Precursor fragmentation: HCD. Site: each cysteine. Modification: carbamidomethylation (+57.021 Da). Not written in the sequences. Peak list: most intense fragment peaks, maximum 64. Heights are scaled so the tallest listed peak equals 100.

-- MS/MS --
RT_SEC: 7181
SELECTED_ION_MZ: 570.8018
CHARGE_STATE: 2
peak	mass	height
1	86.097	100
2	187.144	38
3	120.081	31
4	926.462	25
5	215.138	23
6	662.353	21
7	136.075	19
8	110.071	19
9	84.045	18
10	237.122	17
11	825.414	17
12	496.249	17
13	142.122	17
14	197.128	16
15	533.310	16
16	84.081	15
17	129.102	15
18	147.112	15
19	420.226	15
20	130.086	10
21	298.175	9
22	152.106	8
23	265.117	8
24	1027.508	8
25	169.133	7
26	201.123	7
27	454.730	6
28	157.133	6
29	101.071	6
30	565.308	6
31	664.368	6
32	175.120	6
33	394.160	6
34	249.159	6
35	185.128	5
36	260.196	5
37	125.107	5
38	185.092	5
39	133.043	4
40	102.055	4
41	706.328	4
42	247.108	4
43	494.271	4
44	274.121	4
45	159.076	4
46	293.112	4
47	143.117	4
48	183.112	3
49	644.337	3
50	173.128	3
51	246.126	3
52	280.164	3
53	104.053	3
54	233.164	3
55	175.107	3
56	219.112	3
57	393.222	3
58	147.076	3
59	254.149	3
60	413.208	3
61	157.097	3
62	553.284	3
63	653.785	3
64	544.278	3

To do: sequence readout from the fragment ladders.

Precursor m/z = 570.8018, charge = 2+, neutral mass = 1139.589 Da.

y series read C-terminus first; origin at water plus a proton (19.018):
y1 147.112: +128.094 = K
y2 260.196: +113.084 = L/I
y3 420.226: +160.030 = C(+57.02)
y4 533.310: +113.084 = L/I
y5 662.353: +129.043 = E
y6 825.414: +163.061 = Y
y7 926.462: +101.048 = T
y8 1027.508: +101.046 = T
What is left from the last y ion to MH+: 113.09 = L/I

With a calculated mass of 1139.590 Da, LTTYEICLK is the matched peptide. These steps cannot tell L from I.

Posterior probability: 99%
Peak annotations:
y1	147.112
y2	260.196
y3	420.226
y4	533.310
y5	662.353
y6	825.414
y6(2+)	413.208
y7	926.462
y8	1027.508
b2	215.138
y1-H2O	129.102
y1-NH3	130.086
y5-H2O	644.337
y7-H2O(2+)	454.730
b2-H2O	197.128
b3-H2O	298.175
a2	187.144
int. TY-CO	237.122
int. IC-CO	246.126
int. TY-H2O	247.108
int. TY	265.117
int. IC	274.121
int. YE	293.112
int. TYE	394.160
E-H2O immonium	84.045
K-NH3 immonium	84.081
L/I immonium	86.097
E immonium	102.055
C(cam) immonium	133.043
Y immonium	136.075